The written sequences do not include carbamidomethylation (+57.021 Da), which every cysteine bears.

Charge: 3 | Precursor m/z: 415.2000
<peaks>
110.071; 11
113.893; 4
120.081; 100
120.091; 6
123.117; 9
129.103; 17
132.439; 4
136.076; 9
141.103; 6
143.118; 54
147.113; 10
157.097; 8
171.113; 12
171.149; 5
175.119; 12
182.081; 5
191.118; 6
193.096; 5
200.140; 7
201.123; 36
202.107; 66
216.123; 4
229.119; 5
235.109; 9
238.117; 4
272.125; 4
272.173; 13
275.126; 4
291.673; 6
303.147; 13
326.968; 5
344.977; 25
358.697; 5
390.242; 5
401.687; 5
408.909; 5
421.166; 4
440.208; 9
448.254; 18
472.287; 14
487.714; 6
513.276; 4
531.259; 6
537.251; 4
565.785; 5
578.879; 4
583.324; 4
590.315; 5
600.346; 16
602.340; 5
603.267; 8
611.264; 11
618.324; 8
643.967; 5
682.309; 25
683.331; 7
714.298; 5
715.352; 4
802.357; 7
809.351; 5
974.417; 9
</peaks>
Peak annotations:
- 303.147: y(2)+ +HF
- 440.208: y(3)+ +H
- 603.267: y(4)+ +Y
- 802.357: y(6)+ +AQ
- 401.687: y(6)++
- 974.417: y(8)+ +GD
- 487.714: y(8)++
- 537.251: y(9)++ +V
- 171.113: b(2)+ +AV
- 513.276: b(6)+
- 714.298: y(5)-NH3+
- 143.118: a(2)+
- 272.125: int VGD
- 110.071: immonium H
- 120.081: immonium F
- 136.076: immonium Y
What it could be: {"AVVGDAQYHHF": "probable"}
Mods: none
Formula: C57H78N16O16
Error: +0.0 ppm
Intensity explained: 37%
Bond coverage: 7 of 10
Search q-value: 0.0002
From protein: Galectin-7 (LGALS7, P47929)
Position in protein: 100-110
Neutral mass: 1242.578 Da
Specificity: one end was not made by the enzyme
Order taken from the database: A1-V2, G4-D5, H10-F11

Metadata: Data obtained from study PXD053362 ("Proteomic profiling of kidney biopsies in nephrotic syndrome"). Organism of origin: Homo sapiens. Sample details: material: laser-microdissected kidney biopsy tissue (FFPE); clinical group: idiopathic nephrotic syndrome. Peptides were produced with trypsin as the protease. The peptide ions were fragmented by HCD; the mass spectrometer was Orbitrap Exploris 480.